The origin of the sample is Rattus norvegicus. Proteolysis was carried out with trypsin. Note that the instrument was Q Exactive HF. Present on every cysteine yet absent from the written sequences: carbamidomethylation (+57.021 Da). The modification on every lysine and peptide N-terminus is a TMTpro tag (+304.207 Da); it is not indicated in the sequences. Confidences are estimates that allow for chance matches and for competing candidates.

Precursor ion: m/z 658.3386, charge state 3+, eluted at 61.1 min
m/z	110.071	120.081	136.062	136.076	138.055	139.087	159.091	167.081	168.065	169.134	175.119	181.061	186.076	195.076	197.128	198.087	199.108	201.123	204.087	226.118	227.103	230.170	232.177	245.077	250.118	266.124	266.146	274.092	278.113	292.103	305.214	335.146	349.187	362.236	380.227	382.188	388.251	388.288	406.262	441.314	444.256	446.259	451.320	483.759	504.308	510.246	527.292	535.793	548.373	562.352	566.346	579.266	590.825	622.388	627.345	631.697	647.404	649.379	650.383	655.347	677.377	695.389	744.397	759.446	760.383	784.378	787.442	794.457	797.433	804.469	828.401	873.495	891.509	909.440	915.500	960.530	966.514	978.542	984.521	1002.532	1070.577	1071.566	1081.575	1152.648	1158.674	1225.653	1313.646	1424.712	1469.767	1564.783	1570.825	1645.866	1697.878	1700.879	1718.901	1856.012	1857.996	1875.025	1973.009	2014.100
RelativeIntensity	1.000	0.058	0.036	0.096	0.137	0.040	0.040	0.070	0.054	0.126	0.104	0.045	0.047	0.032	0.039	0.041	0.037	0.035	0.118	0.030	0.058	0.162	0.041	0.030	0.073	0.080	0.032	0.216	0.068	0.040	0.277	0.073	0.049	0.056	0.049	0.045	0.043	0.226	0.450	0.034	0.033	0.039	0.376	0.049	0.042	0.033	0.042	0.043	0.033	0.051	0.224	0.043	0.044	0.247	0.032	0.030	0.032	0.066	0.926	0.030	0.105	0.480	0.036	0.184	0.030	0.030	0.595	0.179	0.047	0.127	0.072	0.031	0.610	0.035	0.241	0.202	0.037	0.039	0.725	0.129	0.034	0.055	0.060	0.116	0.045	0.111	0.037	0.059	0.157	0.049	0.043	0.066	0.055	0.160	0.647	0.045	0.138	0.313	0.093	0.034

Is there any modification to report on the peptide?
Yes. Modification(s): phosphorylation on S6.

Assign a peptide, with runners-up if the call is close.
TPFHQS[Phospho]PVEDK (near certain)

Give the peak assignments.
y1 at 451.320, y2 at 566.346, y3 at 695.389, y4 at 794.457, y5 at 891.509, y5^2 at 446.259, y10^2 at 784.378, b1 at 406.262, b3 at 650.383, b4 at 787.442, b5 at 915.500, y3-H2O at 677.377, y5-H2O at 873.495, y6-H3PO4 at 960.530, y8-H3PO4 at 1225.653, y10-H3PO4 at 1469.767, b6-H3PO4 at 984.521, b7-H3PO4 at 1081.575, b8-H3PO4^2 at 590.825, b9-H3PO4^2 at 655.347, b10-H3PO4 at 1424.712, a3 at 622.388, a4 at 759.446, prec at 1973.009, internal PV-CO at 169.134, internal PV at 197.128, internal ED at 245.077, internal HQ at 266.124, internal PFH at 382.188, internal PFHQ at 510.246, H immonium at 110.071, F immonium at 120.081, intact tag at 305.214